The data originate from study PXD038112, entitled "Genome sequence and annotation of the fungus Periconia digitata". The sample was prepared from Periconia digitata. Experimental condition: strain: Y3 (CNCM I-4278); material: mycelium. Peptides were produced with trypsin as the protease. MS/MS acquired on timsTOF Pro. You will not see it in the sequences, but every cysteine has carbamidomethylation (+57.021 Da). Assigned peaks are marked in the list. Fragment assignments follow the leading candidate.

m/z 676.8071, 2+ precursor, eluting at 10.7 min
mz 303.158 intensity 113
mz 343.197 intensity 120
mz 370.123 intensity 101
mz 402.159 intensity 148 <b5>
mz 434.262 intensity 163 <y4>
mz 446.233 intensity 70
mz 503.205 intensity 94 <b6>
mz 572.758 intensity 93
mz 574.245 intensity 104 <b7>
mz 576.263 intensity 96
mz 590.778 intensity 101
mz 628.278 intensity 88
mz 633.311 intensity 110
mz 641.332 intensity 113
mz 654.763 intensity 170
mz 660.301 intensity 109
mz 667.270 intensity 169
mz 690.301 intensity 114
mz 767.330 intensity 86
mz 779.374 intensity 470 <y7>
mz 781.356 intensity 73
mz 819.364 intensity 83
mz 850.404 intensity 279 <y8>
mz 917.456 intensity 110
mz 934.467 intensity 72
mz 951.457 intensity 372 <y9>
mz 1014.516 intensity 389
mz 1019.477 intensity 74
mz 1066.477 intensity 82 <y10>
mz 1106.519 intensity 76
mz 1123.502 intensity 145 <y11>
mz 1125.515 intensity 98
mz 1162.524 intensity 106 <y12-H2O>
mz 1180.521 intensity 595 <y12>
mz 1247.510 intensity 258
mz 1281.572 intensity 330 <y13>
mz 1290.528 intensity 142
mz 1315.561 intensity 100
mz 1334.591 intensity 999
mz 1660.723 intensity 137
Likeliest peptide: ATGGDTATEDLSSK, near certain
Calculated mass: 1351.6103 Da
Precursor mass error: -7.9 ppm
Intensity explained: 40%
Order not fixed by the main ion series: T8-D10, L11-K14